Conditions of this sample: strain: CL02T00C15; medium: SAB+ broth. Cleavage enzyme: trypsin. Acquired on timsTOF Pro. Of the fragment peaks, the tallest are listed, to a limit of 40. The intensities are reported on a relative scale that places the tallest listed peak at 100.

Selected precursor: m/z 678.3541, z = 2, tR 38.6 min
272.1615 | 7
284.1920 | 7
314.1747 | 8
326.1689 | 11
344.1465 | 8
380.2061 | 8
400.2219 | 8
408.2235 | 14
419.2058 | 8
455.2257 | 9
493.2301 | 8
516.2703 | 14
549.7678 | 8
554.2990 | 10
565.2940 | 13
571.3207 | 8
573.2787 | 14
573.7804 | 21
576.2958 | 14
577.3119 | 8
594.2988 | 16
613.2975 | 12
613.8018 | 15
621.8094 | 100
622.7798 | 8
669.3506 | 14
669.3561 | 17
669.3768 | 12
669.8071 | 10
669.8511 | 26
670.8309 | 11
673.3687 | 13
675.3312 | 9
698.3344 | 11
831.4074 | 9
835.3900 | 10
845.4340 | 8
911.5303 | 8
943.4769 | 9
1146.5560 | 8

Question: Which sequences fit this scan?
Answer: LPN(+0.98)SLGDHIFNK
ID confidence: 0.90
Lower-ranked matches: none

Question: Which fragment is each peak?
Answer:
408.2235  y3 +FNK
573.2787  y10^2
621.8094  y11^2 +P
326.1689  b3 +LPN(+0.98)
698.3344  b7
835.3900  b8 +H
613.2975  y11-17^2
565.2940  b6-18
669.3506  precursor-18^2
613.8018  y11-17^2+i

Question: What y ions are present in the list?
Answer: y3, y10 and y11.

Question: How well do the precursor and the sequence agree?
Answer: Theoretical m/z = 678.3513, thus error = +4.1 ppm.

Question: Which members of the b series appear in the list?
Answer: b3, b7 and b8.

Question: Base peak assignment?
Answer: Assignment for m/z 621.8094: y11^2, i.e. the last 11 residues (PNSLGDHIFNK), charge 2+.